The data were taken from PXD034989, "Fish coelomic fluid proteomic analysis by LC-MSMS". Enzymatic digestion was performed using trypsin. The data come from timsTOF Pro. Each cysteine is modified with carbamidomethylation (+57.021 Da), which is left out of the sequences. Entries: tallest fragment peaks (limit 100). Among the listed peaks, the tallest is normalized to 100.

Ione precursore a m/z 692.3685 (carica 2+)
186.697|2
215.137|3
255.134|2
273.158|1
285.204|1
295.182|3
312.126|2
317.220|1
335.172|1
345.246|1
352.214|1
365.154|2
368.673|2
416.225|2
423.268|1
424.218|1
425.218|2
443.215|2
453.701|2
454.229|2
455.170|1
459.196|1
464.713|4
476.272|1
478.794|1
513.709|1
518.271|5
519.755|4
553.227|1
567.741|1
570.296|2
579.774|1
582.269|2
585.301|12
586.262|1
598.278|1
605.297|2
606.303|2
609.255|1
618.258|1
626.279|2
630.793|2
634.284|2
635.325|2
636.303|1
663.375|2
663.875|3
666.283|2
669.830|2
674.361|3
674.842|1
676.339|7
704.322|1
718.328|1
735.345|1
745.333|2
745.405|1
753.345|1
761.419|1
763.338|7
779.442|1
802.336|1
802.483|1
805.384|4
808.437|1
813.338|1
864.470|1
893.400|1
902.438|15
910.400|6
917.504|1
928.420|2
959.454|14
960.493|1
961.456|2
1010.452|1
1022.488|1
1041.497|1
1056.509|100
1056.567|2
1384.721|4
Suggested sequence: TLLPGPEASSHFK (99%)
Mods: none; Theoretical neutral mass: 1382.7194 Da; Explained intensity: 58%; Precursor neutral mass: 1382.722 Da
Peak annotations:
  215.137 b2
  459.196 internal SSHF
  518.271 y4
  519.755 y10-H2O++
  585.301 y11++
  605.297 y5
  676.339 y6
  761.419 b8-H2O
  805.384 y7
  902.438 y8
  959.454 y9
  1056.509 y10